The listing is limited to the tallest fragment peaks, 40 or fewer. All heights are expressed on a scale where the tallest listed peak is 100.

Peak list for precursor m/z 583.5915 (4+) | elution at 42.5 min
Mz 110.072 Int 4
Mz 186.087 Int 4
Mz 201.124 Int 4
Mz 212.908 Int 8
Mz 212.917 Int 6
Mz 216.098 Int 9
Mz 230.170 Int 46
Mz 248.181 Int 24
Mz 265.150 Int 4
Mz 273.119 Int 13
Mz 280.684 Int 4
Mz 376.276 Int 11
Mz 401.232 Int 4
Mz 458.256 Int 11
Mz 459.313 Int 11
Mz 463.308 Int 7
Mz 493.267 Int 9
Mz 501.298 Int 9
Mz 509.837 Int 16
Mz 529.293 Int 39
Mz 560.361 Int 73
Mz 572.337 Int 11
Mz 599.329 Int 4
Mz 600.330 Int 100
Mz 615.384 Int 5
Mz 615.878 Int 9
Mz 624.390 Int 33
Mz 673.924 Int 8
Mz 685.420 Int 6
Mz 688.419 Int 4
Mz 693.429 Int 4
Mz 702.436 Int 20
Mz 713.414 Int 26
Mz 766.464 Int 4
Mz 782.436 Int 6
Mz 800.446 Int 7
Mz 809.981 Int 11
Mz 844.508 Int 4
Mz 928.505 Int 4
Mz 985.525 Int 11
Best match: [+229.1629]-GNGAAISQGVQTTK[+229.1629]PSK[+229.1629] (99%)
Elemental formula: C92[13C]12H178N25[15N]3O31
Precursor mass error: -6.7 ppm
Matched intensity: 89%
Bonds covered: 14 of 16
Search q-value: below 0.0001
Protein match: Immmunoglobulin lambda light chain variable region (IGL, A0A0A1E3W4)
Protein positions: 173-189
Species: Equus caballus
Order not fixed by the main ion series: G1-N2, Q11-T12
Ion assignments: 186.087 [internal-QG] | 201.124 [internal-IS] | 216.098 [internal-SQ] | 230.170 [intact tag] | 273.119 [internal-SQG] | 280.684 [y3 2+] | 376.276 [y1] | 401.232 [b2] | 458.256 [b3] | 459.313 [y4 2+] | 463.308 [y2] | 501.298 [a4] | 509.837 [y5 2+] | 529.293 [b4] | 560.361 [y3] | 572.337 [a5] | 600.330 [b5] | 615.384 [y7-H2O 2+] | 615.878 [y7-NH3 2+] | 624.390 [y7 2+] | 673.924 [y8 2+] | 685.420 [a6] | 688.419 [internal-QTTK[+229.1629]] | 693.429 [y9-H2O 2+] | 702.436 [y9 2+] | 713.414 [b6] | 766.464 [y10 2+] | 782.436 [b7-H2O] | 800.446 [b7] | 809.981 [y11 2+] | 928.505 [b8] | 985.525 [b9]

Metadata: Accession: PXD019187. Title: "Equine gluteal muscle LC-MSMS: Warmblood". The sample under study is from Equus caballus. Experimental condition: strain: Warmblood; material: gluteus medius muscle; mixed groups: myofibrillar myopathy and control horses in one TMT10 set; extract: RIPA buffer protein extract, tryptic peptides. Digested with trypsin. Data acquired on Q Exactive HF.